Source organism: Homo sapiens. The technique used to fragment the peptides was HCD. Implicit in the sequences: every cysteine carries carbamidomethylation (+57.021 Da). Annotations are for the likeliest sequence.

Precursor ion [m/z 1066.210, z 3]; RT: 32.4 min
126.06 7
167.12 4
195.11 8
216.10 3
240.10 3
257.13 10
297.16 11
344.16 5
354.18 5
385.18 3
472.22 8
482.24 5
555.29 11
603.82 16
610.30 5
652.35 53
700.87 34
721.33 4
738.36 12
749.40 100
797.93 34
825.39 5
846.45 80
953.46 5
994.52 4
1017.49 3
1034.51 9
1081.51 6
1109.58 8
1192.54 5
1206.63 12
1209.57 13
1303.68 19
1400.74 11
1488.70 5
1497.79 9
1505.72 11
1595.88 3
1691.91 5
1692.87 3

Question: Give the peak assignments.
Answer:
int. PP-CO: 167.12
int. PP: 195.11
b2: 216.10
int. QQ: 257.13
int. QPA: 297.16
b3: 344.16
int. QQP: 354.18
int. QQQ: 385.18
b4: 472.22
int. QQQP: 482.24
y9++: 555.29
y10++: 603.82
int. PQQQQ: 610.30
y11++: 652.35
y12++: 700.87
int. PQQQQQ: 738.36
y13++: 749.40
y14++: 797.93
b7: 825.39
y15++: 846.45
b8: 953.46
y18++: 994.52
b9: 1081.51
y9: 1109.58
b10-NH3: 1192.54
y10: 1206.63
b10: 1209.57
y11: 1303.68
y12: 1400.74
b13-NH3: 1488.70
y13: 1497.79
b13: 1505.72
y15: 1691.91

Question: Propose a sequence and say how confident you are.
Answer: {"SQQQPQQQQQPAQPPPPPPPPQQQQQQK": 0.99}

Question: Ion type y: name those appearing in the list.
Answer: y9, y10, y11, y12, y13, y14, y15 and y18.

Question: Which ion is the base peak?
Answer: m/z 749.40 is due to y13++, that is, the last 13 residues (PPPPPPQQQQQQK), charge 2+.

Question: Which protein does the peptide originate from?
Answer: Protein Tob1 (TOB1, P50616), residues 236 to 263.

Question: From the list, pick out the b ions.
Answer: b2, b3, b4, b7, b8, b9, b10 and b13.